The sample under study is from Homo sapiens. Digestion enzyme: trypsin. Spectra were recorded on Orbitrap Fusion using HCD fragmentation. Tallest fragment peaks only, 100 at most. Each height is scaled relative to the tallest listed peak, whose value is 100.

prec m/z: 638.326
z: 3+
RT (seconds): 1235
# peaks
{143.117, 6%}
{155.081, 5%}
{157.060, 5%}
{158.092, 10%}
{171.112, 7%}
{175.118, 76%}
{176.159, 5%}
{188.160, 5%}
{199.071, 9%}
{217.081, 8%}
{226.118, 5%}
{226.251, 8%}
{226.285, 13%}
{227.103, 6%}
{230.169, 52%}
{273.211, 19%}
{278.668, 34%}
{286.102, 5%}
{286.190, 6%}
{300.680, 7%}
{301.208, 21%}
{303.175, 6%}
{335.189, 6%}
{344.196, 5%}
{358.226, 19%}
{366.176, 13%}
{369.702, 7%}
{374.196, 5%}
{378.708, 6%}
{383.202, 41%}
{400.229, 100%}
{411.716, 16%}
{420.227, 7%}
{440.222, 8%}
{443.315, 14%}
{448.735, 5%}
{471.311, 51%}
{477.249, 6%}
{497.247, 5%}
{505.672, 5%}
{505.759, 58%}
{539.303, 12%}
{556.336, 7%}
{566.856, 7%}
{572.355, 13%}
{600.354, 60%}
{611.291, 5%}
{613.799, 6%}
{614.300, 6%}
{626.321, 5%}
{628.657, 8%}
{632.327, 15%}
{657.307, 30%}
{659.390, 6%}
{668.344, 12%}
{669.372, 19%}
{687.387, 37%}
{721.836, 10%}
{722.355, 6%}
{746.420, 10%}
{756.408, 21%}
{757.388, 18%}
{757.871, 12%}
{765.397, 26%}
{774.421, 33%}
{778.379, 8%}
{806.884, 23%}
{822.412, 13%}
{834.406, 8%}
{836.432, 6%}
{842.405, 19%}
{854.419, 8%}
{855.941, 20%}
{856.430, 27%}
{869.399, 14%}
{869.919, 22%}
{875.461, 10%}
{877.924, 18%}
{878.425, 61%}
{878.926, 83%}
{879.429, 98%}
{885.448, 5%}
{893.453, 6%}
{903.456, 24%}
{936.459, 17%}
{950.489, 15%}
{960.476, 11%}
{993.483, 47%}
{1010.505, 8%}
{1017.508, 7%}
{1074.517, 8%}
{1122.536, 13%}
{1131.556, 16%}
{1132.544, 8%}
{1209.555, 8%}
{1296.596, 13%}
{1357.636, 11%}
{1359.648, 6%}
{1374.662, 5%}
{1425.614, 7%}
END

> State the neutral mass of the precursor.
Applying (m/z − 1.00728) × 3 yields 1911.956 Da.

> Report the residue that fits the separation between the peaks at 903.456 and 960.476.
The peaks are 57.020 apart, matching glycine (G) with residue mass 57.021.

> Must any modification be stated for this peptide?
Yes. On the peptide: a TMT 6/10/11-plex tag on the N-terminus.

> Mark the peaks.
175.118 [y1], 303.175 [y3], 400.229 [y4], 556.336 [y5], 278.668 [y5^2+], 420.227 [y8^2+], 448.735 [y9^2+], 477.249 [y10^2+], 1010.505 [y11], 505.759 [y11^2+], 613.799 [y13^2+], 657.307 [y14^2+], 721.836 [y15^2+], 778.379 [y16^2+], 806.884 [y17^2+], 301.208 [b1], 358.226 [b2], 471.311 [b3], 600.354 [b4], 687.387 [b5], 774.421 [b6], 903.456 [b7], 960.476 [b8], 1017.508 [b9], 1074.517 [b10], 1131.556 [b11], 1357.636 [b13], 757.388 [b14^2+], 834.406 [b16^2+], 869.919 [b17^2+], 158.092 [y1-NH3], 383.202 [y4-NH3], 539.303 [y5-NH3], 668.344 [y6-NH3], 765.397 [y7-NH3], 822.412 [y8-NH3], 411.716 [y8-NH3^2+], 879.429 [y9-NH3], 440.222 [y9-NH3^2+], 936.459 [y10-NH3], 993.483 [y11-NH3], 497.247 [y11-NH3^2+], 1122.536 [y12-NH3], 1209.555 [y13-NH3], 1296.596 [y14-NH3], 1425.614 [y15-NH3], 669.372 [b5-H2O], 756.408 [b6-H2O], 885.448 [b7-H2O], 273.211 [a1], 443.315 [a3], 572.355 [a4], 659.390 [a5], 746.420 [a6], 875.461 [a7], 632.327 [p-H2O^3+], 143.117 [internal GL-CO], 155.081 [internal GP], 171.112 [internal GL], 199.071 [internal ES-H2O], 217.081 [internal ES], 226.118 [internal PGA], 227.103 [internal PE], 230.169 [cleaved tag], 614.300 [y13^2+ iso1]

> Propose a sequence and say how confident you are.
[TMT6plex]-AGLESSEGGGGPERPGAR (very high, 99%)